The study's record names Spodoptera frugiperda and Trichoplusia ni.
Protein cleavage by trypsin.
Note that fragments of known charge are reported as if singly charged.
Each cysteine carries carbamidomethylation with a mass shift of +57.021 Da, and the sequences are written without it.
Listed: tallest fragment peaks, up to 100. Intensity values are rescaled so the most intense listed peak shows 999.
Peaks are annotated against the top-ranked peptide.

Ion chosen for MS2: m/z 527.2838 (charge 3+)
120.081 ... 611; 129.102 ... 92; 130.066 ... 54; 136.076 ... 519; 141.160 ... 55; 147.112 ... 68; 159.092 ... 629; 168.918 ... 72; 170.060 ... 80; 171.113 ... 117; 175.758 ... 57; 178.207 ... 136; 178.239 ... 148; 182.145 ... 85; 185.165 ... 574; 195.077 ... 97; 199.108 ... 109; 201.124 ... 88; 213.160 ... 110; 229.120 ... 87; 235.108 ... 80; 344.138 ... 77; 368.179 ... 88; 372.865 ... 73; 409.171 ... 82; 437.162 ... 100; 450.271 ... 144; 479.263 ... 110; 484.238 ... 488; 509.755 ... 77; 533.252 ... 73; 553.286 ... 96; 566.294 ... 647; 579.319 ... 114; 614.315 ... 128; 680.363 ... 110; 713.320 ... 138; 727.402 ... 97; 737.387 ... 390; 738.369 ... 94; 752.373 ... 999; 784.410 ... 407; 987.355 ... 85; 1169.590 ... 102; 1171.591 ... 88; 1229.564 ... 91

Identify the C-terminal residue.
The residue is lysine (K).

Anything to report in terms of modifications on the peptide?
No.

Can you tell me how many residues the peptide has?
It contains 15 residues.

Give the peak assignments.
147.112,y1+
450.271,y4+
579.319,y5+
680.363,y6+
737.387,y7+
1169.590,y11+
213.160,b2+
129.102,y1-H2O+
185.165,a2+
484.238,int PTGLD
120.081,immonium F

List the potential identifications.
{"LVPTGLDFGTEGFVK": "99%"}

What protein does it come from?
Uncharacterized protein LOC126912158 (LOC126912158, A0A9R0E4K8, Spodoptera frugiperda), residues 573 to 587 (not unique: other genes encoding it, 2).

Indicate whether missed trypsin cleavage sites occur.
Zero missed sites.

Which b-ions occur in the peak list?
b2.

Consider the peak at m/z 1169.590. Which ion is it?
The peak at m/z 1169.590 is assigned to y11+, which represents the last 11 residues (GLDFGTEGFVK), charge 1+.